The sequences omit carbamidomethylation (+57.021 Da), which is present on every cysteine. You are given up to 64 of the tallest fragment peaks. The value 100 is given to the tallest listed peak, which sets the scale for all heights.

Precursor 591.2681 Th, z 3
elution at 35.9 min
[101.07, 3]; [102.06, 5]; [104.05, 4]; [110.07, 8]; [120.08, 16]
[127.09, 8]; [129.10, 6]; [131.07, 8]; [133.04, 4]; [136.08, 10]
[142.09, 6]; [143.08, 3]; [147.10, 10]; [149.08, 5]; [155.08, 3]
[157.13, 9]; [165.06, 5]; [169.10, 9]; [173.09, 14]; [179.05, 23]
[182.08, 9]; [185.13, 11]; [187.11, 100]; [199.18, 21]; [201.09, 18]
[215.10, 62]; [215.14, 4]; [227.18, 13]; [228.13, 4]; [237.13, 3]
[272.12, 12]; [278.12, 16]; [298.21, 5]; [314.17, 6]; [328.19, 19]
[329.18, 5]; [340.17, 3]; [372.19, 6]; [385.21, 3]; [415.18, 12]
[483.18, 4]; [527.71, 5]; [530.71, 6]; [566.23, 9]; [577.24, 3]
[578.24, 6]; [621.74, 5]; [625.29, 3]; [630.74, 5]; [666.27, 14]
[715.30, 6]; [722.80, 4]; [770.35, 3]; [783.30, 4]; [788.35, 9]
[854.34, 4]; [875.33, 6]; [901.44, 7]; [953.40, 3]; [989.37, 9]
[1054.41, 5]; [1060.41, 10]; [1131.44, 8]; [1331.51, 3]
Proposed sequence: DVLLAEAANCHYHVC, 0.99
Monoisotopic mass: 1770.7818 Da; Precursor error: +0.4 ppm; Share of listed intensity explained: 75%; Backbone bonds with an ion: 13 of 14; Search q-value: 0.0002; Residues whose order the peaks leave open: D1-V2
Matched peaks: 187.11: a2 | 215.10: b2 | 179.05: y1 | 199.18: LL-CO internal | 328.19: b3 | 201.09: AE internal | 278.12: y2 | 666.27: y11++ | 173.09: AE-CO internal | 227.18: LL internal | 415.18: y3 | 272.12: AEA internal | 185.13: LA internal | 136.08: imm Y | 1060.41: y8 | 566.23: y9++ | 157.13: LA-CO internal | 989.37: y7 | 110.07: imm H | 1131.44: y9 | 875.33: y6 | 314.17: LAE internal | 530.71: y8++ | 715.30: y5 | 578.24: y4 | 621.74: y10-H2O++ | 630.74: y10++ | 102.06: imm E | 298.21: LLA internal | 722.80: y12++ | 133.04: imm C(cam) | 1331.51: y11 | 143.08: AA internal | 237.13: HV internal | 770.35: y13-H2O++ | 385.21: LAEA internal

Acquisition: Peptides were produced with trypsin as the protease. Data were collected with HCD fragmentation on Q Exactive HF.